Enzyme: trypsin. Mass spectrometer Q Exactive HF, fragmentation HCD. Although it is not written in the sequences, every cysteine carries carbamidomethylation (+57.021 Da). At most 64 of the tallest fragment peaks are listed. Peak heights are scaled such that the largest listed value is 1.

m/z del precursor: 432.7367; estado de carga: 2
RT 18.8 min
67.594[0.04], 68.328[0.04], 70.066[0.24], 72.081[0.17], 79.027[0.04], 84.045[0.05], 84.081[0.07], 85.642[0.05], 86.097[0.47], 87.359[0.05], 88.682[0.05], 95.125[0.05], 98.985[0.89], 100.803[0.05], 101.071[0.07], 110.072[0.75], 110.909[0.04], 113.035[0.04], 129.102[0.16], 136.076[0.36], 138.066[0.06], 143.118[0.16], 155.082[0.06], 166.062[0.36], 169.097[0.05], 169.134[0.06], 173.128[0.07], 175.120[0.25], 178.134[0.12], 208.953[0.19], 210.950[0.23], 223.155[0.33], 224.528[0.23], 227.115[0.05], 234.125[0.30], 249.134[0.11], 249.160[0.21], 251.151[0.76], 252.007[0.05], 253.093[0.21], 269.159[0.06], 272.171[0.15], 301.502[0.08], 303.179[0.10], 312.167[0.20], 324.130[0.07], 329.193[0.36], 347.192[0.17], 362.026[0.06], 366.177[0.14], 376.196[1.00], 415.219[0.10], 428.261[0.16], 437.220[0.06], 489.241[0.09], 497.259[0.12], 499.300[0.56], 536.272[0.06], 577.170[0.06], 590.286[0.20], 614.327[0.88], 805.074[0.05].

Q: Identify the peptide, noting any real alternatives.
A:
1. LHDAVPGR (probable, 90%)

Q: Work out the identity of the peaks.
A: 70.066 imm. P; 72.081 imm. V; 86.097 imm. L/I; 110.072 imm. H; 155.082 internal PG; 175.120 y1; 223.155 a2; 251.151 b2; 253.093 internal HD; 312.167 y3-NH3; 324.130 internal HDA; 329.193 y3; 366.177 b3; 376.196 y7 2+; 428.261 y4; 499.300 y5; 614.327 y6

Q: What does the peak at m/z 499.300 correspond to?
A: The peak at m/z 499.300 is assigned to y5, which represents the last 5 residues (AVPGR), charge 1+.

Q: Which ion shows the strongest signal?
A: What appears at m/z 376.196 is y7 2+, namely the last 7 residues (HDAVPGR), charge 2+.

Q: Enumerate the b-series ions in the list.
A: b2 and b3.